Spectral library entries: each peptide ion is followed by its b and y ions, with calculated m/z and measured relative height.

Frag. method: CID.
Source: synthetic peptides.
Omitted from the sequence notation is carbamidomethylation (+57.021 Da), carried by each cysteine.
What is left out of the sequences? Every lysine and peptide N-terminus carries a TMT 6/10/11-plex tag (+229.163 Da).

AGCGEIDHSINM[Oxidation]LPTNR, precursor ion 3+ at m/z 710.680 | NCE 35
487.26 [100.0] [y4]
518.26 [5.0] [b3]
531.27 [5.0] [y9++]
535.25 [90.0] [b8++]
578.77 [95.0] [b9++]
600.35 [80.0] [y5]
635.31 [30.0] [b10++]
657.32 [20.0] [y11++]
692.33 [30.0] [b11++]
704.32 [80.0] [b5]
747.38 [20.0] [y6]
765.85 [55.0] [b12++]
817.41 [20.0] [b6]
822.39 [90.0] [b13++]
861.42 [75.0] [y7]
870.92 [5.0] [b14++]
915.42 [5.0] [y16++]
932.43 [90.0] [b7]
974.51 [35.0] [y8]
978.46 [20.0] [b16++]
1061.54 [55.0] [y9]
1069.49 [10.0] [b8]
1198.60 [5.0] [y10]

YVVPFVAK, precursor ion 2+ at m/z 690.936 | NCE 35
376.28 [9.0] [y1]
393.23 [21.0] [b1]
447.31 [14.0] [y2]
492.30 [48.0] [b2]
546.38 [7.0] [y3]
591.37 [68.0] [b3]
790.50 [100.0] [y5]
835.49 [4.0] [b5]
889.57 [22.0] [y6]
934.56 [6.0] [b6]
988.64 [13.0] [y7]
1005.60 [4.0] [b7]

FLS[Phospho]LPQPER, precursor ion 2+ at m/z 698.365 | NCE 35
377.24 [20.0] [b1]
401.21 [31.0] [y3]
490.32 [22.0] [b2]
510.25 [10.0] [y8++]
529.27 [4.0] [y4]
626.33 [100.0] [y5]
657.32 [5.0] [b3]
739.41 [89.0] [y6]
770.41 [6.0] [b4]
906.41 [12.0] [y7]
995.52 [30.0] [b6]
1019.49 [4.0] [y8]
1221.61 [12.0] [b8]

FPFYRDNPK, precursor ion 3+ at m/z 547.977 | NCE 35
237.17 [4.1] [y2++]
351.70 [1.0] [y4++]
376.28 [22.4] [y1]
377.24 [26.5] [b1]
429.75 [1.0] [y5++]
470.77 [13.3] [b5++]
473.33 [33.7] [y2]
474.29 [8.2] [b2]
511.29 [2.0] [y6++]
528.28 [46.9] [b6++]
585.30 [14.3] [b7++]
587.37 [13.3] [y3]
621.36 [13.3] [b3]
633.83 [100.0] [b8++]
702.40 [8.2] [y4]
784.42 [7.1] [b4]
940.52 [2.0] [b5]
1055.55 [2.0] [b6]

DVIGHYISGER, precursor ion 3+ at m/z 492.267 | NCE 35
175.12 [4.0] [y1]
345.20 [5.0] [b1]
361.18 [8.0] [y3]
362.68 [54.0] [y6++]
376.22 [100.0] [b5++]
431.21 [15.0] [y7++]
444.27 [27.0] [b2]
448.22 [43.0] [y4]
457.75 [65.0] [b6++]
459.73 [5.0] [y8++]
514.29 [13.0] [b7++]
557.35 [17.0] [b3]
561.30 [68.0] [y5]
565.80 [4.0] [y10++]
586.32 [2.0] [b9++]
614.37 [52.0] [b4]
650.84 [7.0] [b10++]
724.36 [55.0] [y6]
751.43 [14.0] [b5]
918.44 [2.0] [y8]

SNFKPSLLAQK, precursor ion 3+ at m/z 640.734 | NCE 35
317.20 [3.8] [b1]
344.73 [1.9] [y4++]
376.28 [34.6] [y1]
401.27 [1.9] [y5++]
431.25 [7.7] [b2]
444.79 [7.7] [y6++]
468.29 [100.0] [b4++]
493.32 [3.8] [y7++]
504.33 [32.7] [y2]
516.82 [5.8] [b5++]
560.33 [30.8] [b6++]
575.37 [65.4] [y3]
578.31 [15.4] [b3]
616.87 [63.5] [b7++]
671.94 [17.3] [y8++]
673.42 [98.1] [b8++]
688.46 [46.1] [y4]
708.93 [61.5] [b9++]
745.48 [15.4] [y9++]
772.96 [44.2] [b10++]
801.54 [15.4] [y5]
802.50 [19.2] [y10++]
888.57 [7.7] [y6]
935.57 [11.5] [b4]
985.62 [51.9] [y7]
1032.62 [1.9] [b5]
1345.82 [1.9] [b8]

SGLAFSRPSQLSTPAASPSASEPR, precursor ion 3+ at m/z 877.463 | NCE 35
272.17 [25.0] [y2]
317.20 [3.0] [b1]
374.22 [4.0] [b2]
474.78 [11.0] [b7++]
487.31 [10.0] [b3]
488.25 [3.0] [y4]
535.27 [2.0] [y11++]
558.34 [10.0] [b4]
559.28 [6.0] [y5]
566.82 [2.0] [b9++]
630.85 [6.0] [b10++]
646.32 [2.0] [y6]
685.85 [1.0] [y14++]
687.39 [11.0] [b11++]
705.41 [10.0] [b5]
730.91 [11.0] [b12++]
743.37 [19.0] [y7]
781.43 [41.0] [b13++]
792.45 [4.0] [b6]
793.39 [2.0] [y16++]
830.40 [14.0] [y8]
841.92 [2.0] [y17++]
865.48 [20.0] [b15++]
901.44 [32.0] [y9]
919.97 [2.0] [y18++]
944.51 [34.0] [b17++]
948.55 [4.0] [b7]
963.49 [4.0] [y19++]
972.47 [5.0] [y10]
1037.02 [11.0] [y20++]
1069.53 [40.0] [y11]
1072.54 [24.0] [y21++]
1115.59 [6.0] [b21++]
1129.08 [5.0] [y22++]
1157.59 [18.0] [y23++]
1170.57 [19.0] [y12]
1180.11 [100.0] [b22++]
1228.63 [8.0] [b23++]
1257.61 [9.0] [y13]
1260.69 [1.0] [b10]
1370.69 [3.0] [y14]
1373.77 [2.0] [b11]
1460.81 [3.0] [b12]
1561.85 [9.0] [b13]
1682.83 [5.0] [y17]
1729.94 [1.0] [b15]
1800.98 [2.0] [b16]
1888.01 [4.0] [b17]

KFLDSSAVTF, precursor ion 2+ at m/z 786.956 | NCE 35
267.13 [1.0] [y2]
525.32 [4.0] [b5++]
568.84 [21.0] [b6++]
587.43 [2.0] [b1]
604.36 [79.0] [b7++]
653.89 [100.0] [b8++]
704.42 [36.0] [b9++]
847.58 [2.0] [b3]
962.61 [5.0] [b4]
1049.64 [1.0] [b5]
1136.67 [2.0] [b6]
1207.71 [5.0] [b7]
1306.78 [6.0] [b8]

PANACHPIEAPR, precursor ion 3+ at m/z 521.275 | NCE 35
175.12 [1.0] [y1]
272.17 [2.0] [y2]
341.70 [24.0] [y6++]
343.21 [11.0] [y3]
398.26 [2.0] [b2]
410.23 [8.0] [y7++]
440.72 [17.0] [b6++]
472.25 [20.0] [y4]
489.24 [5.0] [b7++]
490.24 [3.0] [y8++]
545.79 [5.0] [b8++]
583.34 [12.0] [b4]
585.34 [11.0] [y5]
610.31 [8.0] [b9++]
645.83 [7.0] [b10++]
682.39 [100.0] [y6]
694.35 [2.0] [b11++]
743.37 [50.0] [b5]
819.45 [5.0] [y7]
880.43 [17.0] [b6]

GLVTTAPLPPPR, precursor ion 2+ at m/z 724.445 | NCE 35
272.17 [3.0] [y2]
287.19 [23.0] [b1]
369.22 [9.0] [y3]
400.28 [50.0] [b2]
466.28 [61.0] [y4]
499.34 [53.0] [b3]
579.36 [3.0] [y5]
600.39 [26.0] [b4]
676.41 [60.0] [y6]
701.44 [33.0] [b5]
747.45 [25.0] [y7]
772.48 [77.0] [b6]
848.50 [34.0] [y8]
869.53 [14.0] [b7]
949.55 [79.0] [y9]
982.61 [100.0] [b8]
1048.61 [49.0] [y10]
1079.67 [4.0] [b9]
1161.70 [14.0] [y11]
1273.77 [4.0] [b11]

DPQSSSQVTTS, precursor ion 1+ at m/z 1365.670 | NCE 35
570.31 [11.0] [b3]
657.34 [9.0] [b4]
744.37 [14.0] [b5]
796.37 [1.0] [y8]
831.40 [14.0] [b6]
959.46 [89.0] [b7]
1021.48 [43.0] [y10]
1058.53 [100.0] [b8]
1159.58 [44.0] [b9]
1260.63 [32.0] [b10]

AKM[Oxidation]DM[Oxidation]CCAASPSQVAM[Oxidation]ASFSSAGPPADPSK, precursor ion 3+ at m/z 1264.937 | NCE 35
376.28 [2.9] [y1]
460.77 [4.3] [b4++]
463.31 [1.4] [y2]
470.77 [5.7] [y7++]
560.36 [100.0] [y3]
658.47 [2.9] [b2]
675.39 [8.6] [y4]
746.42 [1.4] [y5]
765.35 [1.4] [b9++]
808.87 [7.1] [b10++]
843.48 [7.1] [y6]
857.40 [1.4] [b11++]
900.91 [1.4] [b12++]
920.53 [10.0] [b4]
932.97 [2.9] [y17++]
940.53 [52.9] [y7]
964.94 [5.7] [b13++]
997.00 [4.3] [y18++]
997.55 [58.6] [y8]
1014.47 [20.0] [b14++]
1049.99 [8.6] [b15++]
1068.59 [17.1] [y9]
1089.04 [12.9] [y20++]
1123.51 [17.1] [b16++]
1132.56 [2.9] [y21++]
1155.62 [17.1] [y10]
1159.03 [11.4] [b17++]
1168.08 [1.4] [y22++]
1202.55 [15.7] [b18++]
1203.59 [5.7] [y23++]
1242.65 [18.6] [y11]
1276.08 [5.7] [b19++]
1319.60 [17.1] [b20++]
1363.11 [18.6] [b21++]
1387.62 [1.4] [b7]
1389.72 [40.0] [y12]
1398.63 [50.0] [b22++]
1427.14 [74.3] [b23++]
1437.14 [2.9] [y26++]
1458.66 [4.3] [b8]
1475.67 [4.3] [b24++]
1476.75 [15.7] [y13]
1529.70 [14.3] [b9]
1547.79 [8.6] [y14]
1559.71 [12.9] [b26++]
1616.73 [74.3] [b10]
1694.83 [5.7] [y15]
1709.27 [2.9] [b29++]
1765.86 [11.4] [y16]
1800.82 [1.4] [b12]
1864.93 [4.3] [y17]
1928.87 [2.9] [b13]

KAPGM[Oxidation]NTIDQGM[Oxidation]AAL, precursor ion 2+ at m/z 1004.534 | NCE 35
587.43 [31.6] [b1]
606.29 [10.5] [y6]
644.38 [15.8] [b8++]
658.47 [31.6] [b2]
701.89 [47.4] [b9++]
765.92 [31.6] [b10++]
794.43 [10.5] [b11++]
812.54 [5.3] [b4]
867.95 [42.1] [b12++]
903.47 [47.4] [b13++]
938.99 [100.0] [b14++]
959.57 [10.5] [b5]
1287.75 [21.1] [b8]
1350.60 [10.5] [y13]
1402.78 [31.6] [b9]
1421.64 [10.5] [y14]

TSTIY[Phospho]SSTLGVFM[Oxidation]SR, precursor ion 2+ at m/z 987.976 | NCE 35
331.22 [53.0] [b1]
409.19 [10.0] [y3]
413.22 [3.0] [y7++]
418.25 [41.0] [b2]
463.74 [3.0] [y8++]
507.26 [4.0] [y9++]
519.30 [47.0] [b3]
550.77 [3.0] [y10++]
556.25 [68.0] [y4]
632.38 [45.0] [b4]
655.32 [12.0] [y5]
672.29 [2.0] [y11++]
712.34 [100.0] [y6]
728.83 [4.0] [y12++]
779.35 [2.0] [y13++]
822.87 [2.0] [y14++]
825.43 [50.0] [y7]
875.41 [37.0] [b5]
926.48 [52.0] [y8]
962.44 [46.0] [b6]
1013.51 [28.0] [y9]
1049.48 [11.0] [b7]
1100.54 [32.0] [y10]
1150.52 [13.0] [b8]
1263.61 [32.0] [b9]
1320.63 [28.0] [b10]
1343.57 [47.0] [y11]
1419.70 [95.0] [b11]
1456.65 [32.0] [y12]
1557.70 [32.0] [y13]
1566.77 [20.0] [b12]
1644.73 [26.0] [y14]
1713.80 [7.0] [b13]
1800.83 [6.0] [b14]